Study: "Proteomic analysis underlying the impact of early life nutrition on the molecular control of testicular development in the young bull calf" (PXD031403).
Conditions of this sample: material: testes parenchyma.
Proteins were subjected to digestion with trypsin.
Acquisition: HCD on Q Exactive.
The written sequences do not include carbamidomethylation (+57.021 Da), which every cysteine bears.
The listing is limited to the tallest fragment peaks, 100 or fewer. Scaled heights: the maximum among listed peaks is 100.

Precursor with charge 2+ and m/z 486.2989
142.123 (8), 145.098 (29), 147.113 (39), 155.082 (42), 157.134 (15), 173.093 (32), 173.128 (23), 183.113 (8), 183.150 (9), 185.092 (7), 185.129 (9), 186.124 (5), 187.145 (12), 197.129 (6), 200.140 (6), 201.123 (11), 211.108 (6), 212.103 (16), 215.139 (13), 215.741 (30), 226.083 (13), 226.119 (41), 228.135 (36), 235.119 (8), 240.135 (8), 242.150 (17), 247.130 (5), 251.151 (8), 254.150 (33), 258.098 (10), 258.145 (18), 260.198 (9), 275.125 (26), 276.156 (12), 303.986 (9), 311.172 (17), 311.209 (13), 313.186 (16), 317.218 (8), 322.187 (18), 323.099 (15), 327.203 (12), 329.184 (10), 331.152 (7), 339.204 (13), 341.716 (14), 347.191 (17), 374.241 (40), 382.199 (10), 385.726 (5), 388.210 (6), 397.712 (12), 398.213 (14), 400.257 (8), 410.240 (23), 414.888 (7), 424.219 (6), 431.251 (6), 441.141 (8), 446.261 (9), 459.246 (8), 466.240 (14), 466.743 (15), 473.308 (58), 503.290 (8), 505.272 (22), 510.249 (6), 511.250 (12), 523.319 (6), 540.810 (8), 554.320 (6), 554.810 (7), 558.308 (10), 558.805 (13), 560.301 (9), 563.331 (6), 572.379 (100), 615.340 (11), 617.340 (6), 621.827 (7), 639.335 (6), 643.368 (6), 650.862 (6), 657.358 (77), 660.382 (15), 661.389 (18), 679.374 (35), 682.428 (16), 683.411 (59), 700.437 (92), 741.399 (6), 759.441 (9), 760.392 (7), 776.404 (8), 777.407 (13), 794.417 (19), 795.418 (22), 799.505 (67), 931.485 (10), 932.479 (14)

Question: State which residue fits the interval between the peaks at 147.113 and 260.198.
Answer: Gap of 113.085 observed, consistent with residue mass 113.084 for leucine or isoleucine (L/I).

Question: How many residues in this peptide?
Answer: It contains 10 residues.

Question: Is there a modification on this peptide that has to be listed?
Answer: No modifications to list.

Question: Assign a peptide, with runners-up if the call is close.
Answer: ATVQVVGGLK, probability 99%

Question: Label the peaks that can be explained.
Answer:
147.113,y1
260.198,y2
317.218,y3
374.241,y4
473.308,y5
572.379,y6
700.437,y7
799.505,y8
400.257,y8(2+)
173.093,b2
683.411,y7-17
155.082,b2-18
254.150,b3-18
145.098,a2
228.135,int. GGL
311.172,int. TVQ-18
313.186,int. VVGG
327.203,int. VQV
329.184,int. TVQ

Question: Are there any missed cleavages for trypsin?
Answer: Missed cleavages: none.

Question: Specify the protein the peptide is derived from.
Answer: Kininogen-2 (KNG2, P01045), residues 304 to 313.

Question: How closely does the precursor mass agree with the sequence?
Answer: Error +2.2 ppm vs. calculated m/z 486.2978.

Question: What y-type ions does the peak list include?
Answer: y1, y2, y3, y4, y5, y6, y7 and y8.